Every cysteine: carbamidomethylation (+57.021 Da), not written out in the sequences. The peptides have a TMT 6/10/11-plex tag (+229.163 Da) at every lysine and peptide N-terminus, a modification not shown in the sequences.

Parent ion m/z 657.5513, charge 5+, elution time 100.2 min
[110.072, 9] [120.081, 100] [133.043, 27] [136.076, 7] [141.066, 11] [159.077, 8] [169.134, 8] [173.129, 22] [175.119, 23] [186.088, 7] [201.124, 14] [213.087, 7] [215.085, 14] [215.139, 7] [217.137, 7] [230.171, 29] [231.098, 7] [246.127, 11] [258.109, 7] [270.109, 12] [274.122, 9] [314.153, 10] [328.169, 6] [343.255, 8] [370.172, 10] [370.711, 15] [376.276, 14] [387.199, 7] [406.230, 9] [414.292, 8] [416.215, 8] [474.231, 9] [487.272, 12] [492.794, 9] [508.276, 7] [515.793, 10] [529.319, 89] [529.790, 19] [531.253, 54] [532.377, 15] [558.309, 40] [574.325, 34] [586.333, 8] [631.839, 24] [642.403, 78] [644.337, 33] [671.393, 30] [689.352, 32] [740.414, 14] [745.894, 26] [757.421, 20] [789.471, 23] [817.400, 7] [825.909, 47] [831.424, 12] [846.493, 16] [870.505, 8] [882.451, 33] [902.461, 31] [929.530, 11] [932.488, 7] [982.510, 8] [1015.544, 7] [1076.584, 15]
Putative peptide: LADLFGTELMTVICLDDYHSLDRK
Probability: 0.99
Elemental formula: C140[13C]8H237N33[15N]2O44S2 | Explained intensity: 62% | Backbone bonds with an ion: 17 of 23 | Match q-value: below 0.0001 | Neutral mass: 3282.720 Da | Order not shown by the fragments: T7-E8, L9-M10, T11-V12, H19-D22
Labelled peaks:
m/z 376.276: y1+
m/z 532.377: y2+
m/z 492.794: y6++
m/z 574.325: y7++
m/z 631.839: y8++
m/z 689.352: y9++
m/z 745.894: y10++
m/z 825.909: y11++
m/z 882.451: y12++
m/z 982.510: y14++
m/z 343.255: b1+
m/z 414.292: b2+
m/z 529.319: b3+
m/z 642.403: b4+
m/z 789.471: b5+
m/z 846.493: b6+
m/z 1076.584: b8+
m/z 817.400: y11-NH3++
m/z 929.530: b7-H2O+
m/z 141.066: internal-GT-H2O
m/z 159.077: internal-GT
m/z 173.129: internal-TV-CO
m/z 201.124: internal-TV
m/z 213.087: internal-TE-H2O
m/z 231.098: internal-TE
m/z 246.127: internal-IC-CO
m/z 274.122: internal-IC
m/z 110.072: Imm-H
m/z 120.081: Imm-F
m/z 133.043: Imm-C(cam)
m/z 136.076: Imm-Y
m/z 230.171: intact tag
Looks chimeric with: AGEAICAIAADANADLLILGSPDR (4+, m/z 657.35): y1+ 175.119, y3+ 387.199, y4+ 474.231, b3+ 487.272, y5+ 531.253, b4+ 558.309, y6+ 644.337, b5+ 671.393, y7+ 757.421, b6+ 831.424, y8+ 870.505, b7+ 902.461, b8+ 1015.544

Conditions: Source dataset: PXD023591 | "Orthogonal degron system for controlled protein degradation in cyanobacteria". The material is from Synechococcus elongatus PCC 7942 = FACHB-805. The study installs and optimizes an orthogonal degron system for inducible, controlled protein degradation in the cyanobacterium Synechococcus elongatus PCC 7942. Proteome-wide effects were assessed by TMT-labelled quantitative proteomics comparing uninduced cultures with cultures induced for 2 h and 4 h, three replicates each, all multiplexed in one run. Conditions of this sample: strain: PCC 7942; method: TMT labelling, nanoLC-MS/MS Q Exactive HF-X, HCD DDA; mixed conditions: uninduced, 2 h induced, 4 h induced degron system (3 replicates each). Digest: trypsin.